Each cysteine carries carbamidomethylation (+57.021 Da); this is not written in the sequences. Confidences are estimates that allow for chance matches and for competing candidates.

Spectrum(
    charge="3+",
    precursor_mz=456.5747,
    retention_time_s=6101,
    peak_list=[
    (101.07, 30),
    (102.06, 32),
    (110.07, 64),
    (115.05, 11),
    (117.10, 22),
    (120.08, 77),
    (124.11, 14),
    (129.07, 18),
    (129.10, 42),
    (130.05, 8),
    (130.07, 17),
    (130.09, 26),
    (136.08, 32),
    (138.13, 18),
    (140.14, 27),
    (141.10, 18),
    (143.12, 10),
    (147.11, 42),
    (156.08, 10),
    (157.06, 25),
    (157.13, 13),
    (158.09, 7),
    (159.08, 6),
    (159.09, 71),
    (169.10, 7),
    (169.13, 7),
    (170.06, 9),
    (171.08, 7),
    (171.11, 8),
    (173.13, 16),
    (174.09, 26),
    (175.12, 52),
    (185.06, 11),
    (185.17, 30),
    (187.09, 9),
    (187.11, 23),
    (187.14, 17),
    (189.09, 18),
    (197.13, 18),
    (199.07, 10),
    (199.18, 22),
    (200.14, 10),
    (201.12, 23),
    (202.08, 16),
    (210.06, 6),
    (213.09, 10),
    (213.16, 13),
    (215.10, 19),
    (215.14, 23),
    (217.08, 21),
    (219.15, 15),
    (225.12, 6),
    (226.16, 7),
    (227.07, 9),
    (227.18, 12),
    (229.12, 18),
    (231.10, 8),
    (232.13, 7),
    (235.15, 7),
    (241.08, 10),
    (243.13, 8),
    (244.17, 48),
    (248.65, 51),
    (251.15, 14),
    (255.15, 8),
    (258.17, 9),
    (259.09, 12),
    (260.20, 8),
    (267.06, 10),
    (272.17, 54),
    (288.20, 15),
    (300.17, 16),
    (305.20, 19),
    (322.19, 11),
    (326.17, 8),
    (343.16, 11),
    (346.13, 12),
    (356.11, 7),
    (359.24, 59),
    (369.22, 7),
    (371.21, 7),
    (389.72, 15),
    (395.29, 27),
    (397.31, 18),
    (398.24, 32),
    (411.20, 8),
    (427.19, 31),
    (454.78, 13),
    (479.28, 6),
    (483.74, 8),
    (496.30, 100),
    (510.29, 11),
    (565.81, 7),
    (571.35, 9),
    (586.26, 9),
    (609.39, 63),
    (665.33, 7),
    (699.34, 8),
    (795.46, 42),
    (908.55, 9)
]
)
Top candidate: NSEELWLHAIR
Probability: 0.99
Mass error: +2.1 ppm
Matched intensity: 37%
Bonds covered: 8 of 10
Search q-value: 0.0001
Observed mass: 1366.702 Da
Stretches of unproven order: N1-S2
Labelled peaks: 496.30 [y4] | 159.09 [imm W] | 110.07 [imm H] | 609.39 [y5] | 359.24 [y3] | 175.12 [y1] | 248.65 [y4++] | 795.46 [y6] | 398.24 [y6++] | 102.06 [imm E] | 174.09 [a2] | 305.20 [y5++] | 202.08 [b2] | 288.20 [y2] | 389.72 [y6-NH3++] | 454.78 [y7++] | 346.13 [internal-SEE] | 510.29 [y8-H2O++] | 185.06 [b2-NH3] | 322.19 [internal-LHA] | 908.55 [y7] | 158.09 [y1-NH3] | 479.28 [y4-NH3]

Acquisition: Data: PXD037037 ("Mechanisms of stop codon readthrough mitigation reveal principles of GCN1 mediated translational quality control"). Organisms in this study: Caenorhabditis elegans and Homo sapiens. Protein digestion was performed with trypsin. Fragment spectra were generated by HCD and measured on Q Exactive HF.